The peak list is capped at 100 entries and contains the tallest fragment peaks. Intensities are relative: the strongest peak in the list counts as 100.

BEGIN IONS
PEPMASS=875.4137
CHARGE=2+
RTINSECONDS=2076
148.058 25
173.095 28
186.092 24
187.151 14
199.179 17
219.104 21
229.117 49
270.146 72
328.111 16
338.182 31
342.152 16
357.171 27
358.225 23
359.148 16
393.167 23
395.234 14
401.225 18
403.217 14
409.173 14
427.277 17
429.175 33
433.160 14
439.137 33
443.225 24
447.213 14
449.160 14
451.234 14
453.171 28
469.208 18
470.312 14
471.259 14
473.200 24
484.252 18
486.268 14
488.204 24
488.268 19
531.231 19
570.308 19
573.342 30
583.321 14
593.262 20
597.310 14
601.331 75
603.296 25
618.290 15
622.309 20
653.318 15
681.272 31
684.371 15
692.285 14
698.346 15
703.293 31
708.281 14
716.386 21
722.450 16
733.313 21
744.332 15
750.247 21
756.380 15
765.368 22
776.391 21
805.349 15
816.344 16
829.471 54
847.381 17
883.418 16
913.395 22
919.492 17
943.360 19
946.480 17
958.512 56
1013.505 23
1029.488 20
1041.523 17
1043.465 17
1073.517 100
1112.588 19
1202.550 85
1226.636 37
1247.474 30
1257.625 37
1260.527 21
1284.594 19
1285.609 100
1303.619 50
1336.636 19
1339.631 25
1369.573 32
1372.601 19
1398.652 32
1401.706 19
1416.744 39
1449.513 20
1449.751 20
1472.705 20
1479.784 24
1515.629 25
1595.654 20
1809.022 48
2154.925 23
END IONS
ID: KMDLIDLEDETIDAE [firm]
Modifications: none
Precursor mass error: +5.8 ppm
Explained intensity: 32%
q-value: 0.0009
From protein: Transitional endoplasmic reticulum ATPase (VCP, P55072)
Protein positions: 426-440
Measured neutral mass: 1748.813 Da
Order not shown by the fragments: K1-L4
Annotation:
y1	148.058
y2	219.104
b3-H2O	357.171
y4	447.213
b8-NH3++	471.259
DLED internal	473.200
b4	488.268
b5-H2O	583.321
b10-NH3++	593.262
b5	601.331
b6-H2O	698.346
b6	716.386
b7	829.471
b8	958.512
b9	1073.517
b10	1202.550
b11-H2O	1285.609
b11	1303.619
b12-H2O	1398.652
b12	1416.744
y13-H2O	1472.705

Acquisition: Sample from Homo sapiens. HLA-DQ affinity purification with SPVL3 antibody from cell pellets, acid elution, offline C18 RP-HPLC fractionation at pH 2 (2-min fractions), with iRT peptides added; nanoLC C18 gradient, TripleTOF 5600, positive mode IDA with CID. Sample conditions: run type: fraction series; strain: IHW09063; material: HLA-homozygous B lymphoblastoid cells; medium: RPMI with 15% fetal bovine serum and sodium pyruvate; extract: HLA-DQ-bound peptides (SPVL3 antibody affinity eluate); fraction: RP-HPLC fraction 23. Note that the peptides were measured with no protease digestion. Run on TripleTOF 5600.